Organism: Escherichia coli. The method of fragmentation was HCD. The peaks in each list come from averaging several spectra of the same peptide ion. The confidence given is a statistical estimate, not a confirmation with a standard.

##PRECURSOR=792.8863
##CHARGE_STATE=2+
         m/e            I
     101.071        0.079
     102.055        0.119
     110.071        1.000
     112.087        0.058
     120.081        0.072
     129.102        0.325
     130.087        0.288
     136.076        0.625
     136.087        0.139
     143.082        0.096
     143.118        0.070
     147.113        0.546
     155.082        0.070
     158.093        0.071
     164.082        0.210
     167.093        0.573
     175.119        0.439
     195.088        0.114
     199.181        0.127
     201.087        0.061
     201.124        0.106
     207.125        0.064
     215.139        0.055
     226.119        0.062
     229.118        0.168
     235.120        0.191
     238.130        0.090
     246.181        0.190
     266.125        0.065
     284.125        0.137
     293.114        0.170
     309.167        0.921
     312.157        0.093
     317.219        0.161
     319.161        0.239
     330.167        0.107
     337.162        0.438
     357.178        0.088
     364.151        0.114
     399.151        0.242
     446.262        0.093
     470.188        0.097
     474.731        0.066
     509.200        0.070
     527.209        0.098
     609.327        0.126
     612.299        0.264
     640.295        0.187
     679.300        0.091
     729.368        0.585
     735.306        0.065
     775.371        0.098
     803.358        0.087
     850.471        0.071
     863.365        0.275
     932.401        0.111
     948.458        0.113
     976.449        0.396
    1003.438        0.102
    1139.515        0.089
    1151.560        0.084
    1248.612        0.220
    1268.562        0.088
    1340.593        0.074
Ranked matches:
#1 AAGHPGEDAGLYEAVK: firm, 99%
Calculated mass: 1583.7580 Da | Matched intensity: 68% | Source protein: Phosphoribosylformylglycinamidine synthase (purL, P15254) | Order taken from the database: G3-H4, G6-D8, A9-G10
Peaks accounted for: imm E 102.055; imm H 110.071; y1-H2O+ 129.102; y1-NH3+ 130.087; imm Y 136.076; b2+ 143.082; y1+ 147.113; internal PG 155.082; internal GH-CO 167.093; internal GH 195.088; internal EA 201.087; internal HP-CO 207.125; internal HP 235.120; y2+ 246.181; internal AGH 266.125; internal PGE 284.125; internal YE 293.114; a4+ 309.167; y3+ 317.219; b4+ 337.162; internal DAGL 357.178; internal YEA 364.151; internal PGED 399.151; y4+ 446.262; internal PGEDA 470.188; internal PGEDAG 527.209; y5+ 609.327; b8+ 735.306; y8+ 850.471; b10+ 863.365; a11+ 948.458; b11+ 976.449; b12+ 1139.515; y11+ 1151.560; y12+ 1248.612; b13+ 1268.562